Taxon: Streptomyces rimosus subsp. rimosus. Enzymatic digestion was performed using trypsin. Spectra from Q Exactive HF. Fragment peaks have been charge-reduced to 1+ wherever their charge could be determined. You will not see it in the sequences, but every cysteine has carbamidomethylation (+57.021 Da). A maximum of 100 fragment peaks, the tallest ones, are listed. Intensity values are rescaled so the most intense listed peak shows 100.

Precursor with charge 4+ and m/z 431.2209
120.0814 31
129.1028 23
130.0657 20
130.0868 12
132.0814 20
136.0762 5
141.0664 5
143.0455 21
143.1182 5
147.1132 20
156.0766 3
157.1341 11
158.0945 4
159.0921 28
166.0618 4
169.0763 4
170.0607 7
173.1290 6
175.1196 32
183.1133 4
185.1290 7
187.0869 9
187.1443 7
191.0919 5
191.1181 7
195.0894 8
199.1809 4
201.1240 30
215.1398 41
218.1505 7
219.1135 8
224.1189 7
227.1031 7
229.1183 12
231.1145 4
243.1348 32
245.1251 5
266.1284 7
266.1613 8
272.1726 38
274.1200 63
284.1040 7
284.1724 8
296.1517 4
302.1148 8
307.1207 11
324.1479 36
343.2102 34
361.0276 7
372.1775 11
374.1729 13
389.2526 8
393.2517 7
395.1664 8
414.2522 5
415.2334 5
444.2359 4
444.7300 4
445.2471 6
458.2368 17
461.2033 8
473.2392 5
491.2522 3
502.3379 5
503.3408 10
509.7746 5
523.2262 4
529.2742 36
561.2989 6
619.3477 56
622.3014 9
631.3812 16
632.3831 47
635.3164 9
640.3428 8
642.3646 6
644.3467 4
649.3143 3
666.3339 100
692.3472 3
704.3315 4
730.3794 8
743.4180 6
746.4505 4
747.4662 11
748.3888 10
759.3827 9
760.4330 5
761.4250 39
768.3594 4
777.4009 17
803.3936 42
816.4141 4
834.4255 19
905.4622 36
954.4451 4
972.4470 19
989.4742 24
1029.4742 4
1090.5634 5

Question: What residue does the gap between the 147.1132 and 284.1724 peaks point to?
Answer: Gap: 137.0592 | Match: histidine (H) | Residue mass: 137.0589

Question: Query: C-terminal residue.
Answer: Residue: lysine (K).

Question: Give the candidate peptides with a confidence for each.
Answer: IEEFNALAGHEQVHK
Match probability: 99%

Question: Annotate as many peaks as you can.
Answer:
y1	147.1132
y2	284.1724
y5	640.3428
y6	777.4009
y7	834.4255
y8	905.4622
y9++	509.7746
b2	243.1348
b3	372.1775
b6	704.3315
y1-H2O	129.1028
y1-NH3	130.0868
y2-H2O	266.1613
y7-H2O	816.4141
a2	215.1398
imm. F	120.0814

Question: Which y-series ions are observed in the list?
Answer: y1, y2, y5, y6, y7, y8 and y9.

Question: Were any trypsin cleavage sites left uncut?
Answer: No missed sites.

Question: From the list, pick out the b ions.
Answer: b2, b3 and b6.

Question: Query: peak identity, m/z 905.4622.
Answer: m/z 905.4622 = y8; the last 8 residues (AGHEQVHK), charge 1+.